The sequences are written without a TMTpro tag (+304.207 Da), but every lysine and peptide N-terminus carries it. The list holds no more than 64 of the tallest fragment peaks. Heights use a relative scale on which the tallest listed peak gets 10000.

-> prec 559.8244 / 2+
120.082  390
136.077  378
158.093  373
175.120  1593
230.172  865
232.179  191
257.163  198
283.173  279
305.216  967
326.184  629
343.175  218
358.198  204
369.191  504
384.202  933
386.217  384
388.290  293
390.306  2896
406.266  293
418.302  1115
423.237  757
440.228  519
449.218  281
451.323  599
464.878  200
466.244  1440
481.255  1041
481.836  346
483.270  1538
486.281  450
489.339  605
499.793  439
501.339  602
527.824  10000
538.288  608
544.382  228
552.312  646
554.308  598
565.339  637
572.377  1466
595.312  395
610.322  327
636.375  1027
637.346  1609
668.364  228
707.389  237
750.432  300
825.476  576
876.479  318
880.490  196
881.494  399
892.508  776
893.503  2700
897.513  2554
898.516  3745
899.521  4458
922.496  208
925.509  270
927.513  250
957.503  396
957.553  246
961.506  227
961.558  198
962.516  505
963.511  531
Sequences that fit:
  IM(ox)APPGGR [99%]
Mods: oxidation on M2
Elemental formula: C42[13C]7H84N12[15N]2O13S
Precursor error: +9.3 ppm
Intensity explained: 46%
Backbone bonds with an ion: 5 of 7
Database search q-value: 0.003
From protein: Dihydropyrimidinase-related protein 4 (Dpysl4, O35098)
Location: 558-565
Organism: Mus musculus
Residues whose order the peaks leave open: P5-G7
Assigned peaks: y1-17 (158.093) | y1 (175.120) | intact tag (305.216) | y4-17 (369.191) | y4 (386.217) | a1 (390.306) | b1 (418.302) | y5-17 (466.244) | y5 (483.270) | b2-64 (501.339) | prec-64^2+ (527.824) | y6 (554.308) | b2 (565.339) | b3-64 (572.377) | b3 (636.375) | y7-64 (637.346)

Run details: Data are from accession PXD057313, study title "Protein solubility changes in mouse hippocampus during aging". The origin of the sample is Mus musculus. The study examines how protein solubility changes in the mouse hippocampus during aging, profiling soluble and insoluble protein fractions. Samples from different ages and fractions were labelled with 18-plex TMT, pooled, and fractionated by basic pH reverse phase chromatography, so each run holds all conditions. Sample conditions: run type: fraction series; material: hippocampus; fraction: 1. Cleavage enzyme: trypsin. Instrument: Orbitrap Exploris 480; fragmentation: HCD.